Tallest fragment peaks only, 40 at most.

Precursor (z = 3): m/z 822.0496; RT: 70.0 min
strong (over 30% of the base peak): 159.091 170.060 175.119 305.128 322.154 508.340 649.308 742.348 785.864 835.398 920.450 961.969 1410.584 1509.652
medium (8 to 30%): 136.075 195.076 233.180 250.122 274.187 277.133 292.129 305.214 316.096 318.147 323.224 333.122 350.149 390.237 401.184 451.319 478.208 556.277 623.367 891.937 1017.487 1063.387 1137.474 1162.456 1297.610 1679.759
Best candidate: WYQM[Oxidation]GIVSWGEGC[Carbamidomethyl]DRDGK[TMTpro]
Assignment confidence: 99%
Mods: oxidation on M4, carbamidomethylation on C13 and a TMTpro tag on K18; Precursor error: -0.1 ppm; Share of listed intensity explained: 64%; Backbone bonds with an ion: 13 of 17; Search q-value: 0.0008; Order taken from the database: W1-Y2, G10-E11, G12-D14
Marked peaks: {"Y immonium": 136.08, "W immonium": 159.09, "internal YQ": 292.13, "whole tag": 305.21, "internal M[Oxidation]GI": 318.15, "a2": 322.15, "internal QM[Oxidation]G": 333.12, "b2": 350.15, "y4(2+)": 390.24, "y1": 451.32, "b3": 478.21, "y2": 508.34, "y7(2+)": 556.28, "y3": 623.37, "y9(2+)": 649.31, "y10(2+)": 742.35, "y11(2+)": 785.86, "y12(2+)": 835.40, "y13(2+)": 891.94, "y14(2+)": 920.45, "y9": 1297.61}

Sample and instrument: The sample under study is from Homo sapiens. Cleavage enzyme: trypsin. Instrument = Orbitrap Exploris 480; fragmentation = HCD.